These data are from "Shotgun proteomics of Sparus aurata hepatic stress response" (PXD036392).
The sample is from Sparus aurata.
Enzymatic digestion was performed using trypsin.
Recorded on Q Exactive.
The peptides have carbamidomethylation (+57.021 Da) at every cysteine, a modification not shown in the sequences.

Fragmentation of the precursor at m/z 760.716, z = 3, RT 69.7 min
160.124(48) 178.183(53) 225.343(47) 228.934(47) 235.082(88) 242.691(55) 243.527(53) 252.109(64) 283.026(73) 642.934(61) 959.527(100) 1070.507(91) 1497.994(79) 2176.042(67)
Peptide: NHNTINMRPQDPTAFSPLAR
Confidence in the match: 60%
Assigned peaks: 959.527 -> y9 | 252.109 -> b2 +NH | 235.082 -> b2-NH3